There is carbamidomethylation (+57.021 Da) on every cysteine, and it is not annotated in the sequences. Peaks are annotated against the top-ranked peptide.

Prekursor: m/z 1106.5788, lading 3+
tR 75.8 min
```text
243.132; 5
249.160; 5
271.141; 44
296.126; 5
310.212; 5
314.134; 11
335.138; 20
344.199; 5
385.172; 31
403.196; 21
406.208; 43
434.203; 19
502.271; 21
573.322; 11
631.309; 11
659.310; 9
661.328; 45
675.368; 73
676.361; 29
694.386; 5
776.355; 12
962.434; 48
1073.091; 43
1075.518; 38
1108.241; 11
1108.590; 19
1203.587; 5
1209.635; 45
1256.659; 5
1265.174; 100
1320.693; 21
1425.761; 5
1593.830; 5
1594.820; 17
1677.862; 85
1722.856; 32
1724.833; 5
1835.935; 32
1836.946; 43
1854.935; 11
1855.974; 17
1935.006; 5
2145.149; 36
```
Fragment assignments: 271.141 b3, 296.126 internal-PSE-H2O, 310.212 internal-PLV, 314.134 internal-PSE, 335.138 internal-GNY, 385.172 internal-PSEA, 406.208 a4, 434.203 b4, 659.310 b6-NH3, 675.368 y7, 1073.091 y20++, 1108.590 y21++, 1209.635 y12, 1256.659 y24-NH3++, 1265.174 y24++, 1593.830 y15, 1722.856 y16, 1835.935 y17, 1836.946 y17 M+1, 1935.006 y18, 2145.149 y20
Interpretation: VGNYIEIPSEAPLVIENNRPPPGWPSSGSIK, 90%
Monoisotopic mass: 3316.7092 Da
Mass error: +1.6 ppm
Explained intensity: 59%
Bonds covered: 11 of 30
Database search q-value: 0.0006

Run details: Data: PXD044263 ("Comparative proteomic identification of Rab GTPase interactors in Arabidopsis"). Sample species: Arabidopsis thaliana. Experimental condition: strain: Col-0; material: roots; treatment: naphthyl acetic acid; dose: 5 µM; time: 3 days after treatment (17 days growth); medium: 0.3x Murashige and Skoog, 1% sucrose, liquid; extract: anti-GFP co-immunoprecipitation of crosslinked microsomes. For digestion, trypsin was used. The mass spectrometer used for acquisition was Q Exactive.